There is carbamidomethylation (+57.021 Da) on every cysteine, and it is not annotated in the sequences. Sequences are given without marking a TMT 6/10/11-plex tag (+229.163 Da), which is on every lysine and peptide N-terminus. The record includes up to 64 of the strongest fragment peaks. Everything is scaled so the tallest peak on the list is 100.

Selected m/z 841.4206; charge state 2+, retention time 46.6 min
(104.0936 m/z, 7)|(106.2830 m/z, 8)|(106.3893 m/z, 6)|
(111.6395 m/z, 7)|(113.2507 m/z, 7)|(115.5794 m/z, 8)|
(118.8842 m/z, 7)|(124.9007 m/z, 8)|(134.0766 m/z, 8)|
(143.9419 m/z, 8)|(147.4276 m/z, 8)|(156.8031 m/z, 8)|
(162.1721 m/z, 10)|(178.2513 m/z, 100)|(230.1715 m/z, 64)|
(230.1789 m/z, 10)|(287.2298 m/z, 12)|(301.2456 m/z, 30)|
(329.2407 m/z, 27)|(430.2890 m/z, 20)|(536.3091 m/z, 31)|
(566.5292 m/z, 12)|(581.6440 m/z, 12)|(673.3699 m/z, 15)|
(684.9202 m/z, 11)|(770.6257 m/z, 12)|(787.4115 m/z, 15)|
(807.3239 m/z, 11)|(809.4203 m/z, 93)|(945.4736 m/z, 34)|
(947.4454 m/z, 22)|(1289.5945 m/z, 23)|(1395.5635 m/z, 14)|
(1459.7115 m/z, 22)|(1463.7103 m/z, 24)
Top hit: VTGM[Oxidation]TCNHCK (99%)
PTMs: oxidation on M4
Precursor mass error: +6.8 ppm
Matched intensity: 52%
Cleavages seen: 6 of 9
From protein: Copper ion binding protein (Dhaf_3726, B8FRI2)
Protein positions: 7-16
Peak identities: 536.3091 = y2+, 673.3699 = y3+, 787.4115 = y4+, 947.4454 = y5+, 329.2407 = b1+, 430.2890 = b2+, 1289.5945 = y9-CH4SO+, 945.4736 = b7-CH4SO+, 301.2456 = a1+, 809.4203 = parent-CH4SO++, 230.1715 = cleaved tag

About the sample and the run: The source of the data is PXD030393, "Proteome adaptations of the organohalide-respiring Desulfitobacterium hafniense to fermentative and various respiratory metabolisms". Organism of origin: Desulfitobacterium hafniense DCB-2. The sample: strain: DCB-2; material: cells; extract: OFF-Gel peptide fraction; fraction: 12. The digesting enzyme was trypsin. Peptides were fragmented with HCD and the spectra were recorded on Orbitrap Fusion Lumos.